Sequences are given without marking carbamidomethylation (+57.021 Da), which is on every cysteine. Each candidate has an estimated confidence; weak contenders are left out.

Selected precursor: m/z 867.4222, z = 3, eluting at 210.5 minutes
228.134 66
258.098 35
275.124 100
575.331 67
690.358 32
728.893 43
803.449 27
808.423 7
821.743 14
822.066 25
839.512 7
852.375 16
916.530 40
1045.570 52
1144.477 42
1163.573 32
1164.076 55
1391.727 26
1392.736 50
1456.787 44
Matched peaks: [(575.331, "y5"), (690.358, "y6 +D"), (803.449, "y7 +L"), (916.530, "y8 +L"), (1045.570, "y9 +E"), (1456.787, "y13"), (728.893, "y13++"), (1163.573, "y19++"), (275.124, "b2 +HH"), (852.375, "b6"), (1144.477, "b8 +YE"), (1164.076, "y19++ iso1")]
Match: HHWDYLYEPDAKELLDGLMVR
Certainty: probable
Chemical formula: C119H174N30O34S | Share of listed intensity explained: 71% | Protein: ATP synthase gamma chain (atpG, Q88BX3) | Location: 201-221 | Species: Pseudomonas putida

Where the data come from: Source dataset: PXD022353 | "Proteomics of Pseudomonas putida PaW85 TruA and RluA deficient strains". The sample material stems from Pseudomonas putida KT2440. Conditions of this sample: strain: PaW85 (KT2440 isogenic); material: whole cells; genotype: rluA deletion; medium: M9 glucose + casamino acids; time: mid-log phase. Digested with trypsin. The data come from LTQ Orbitrap XL.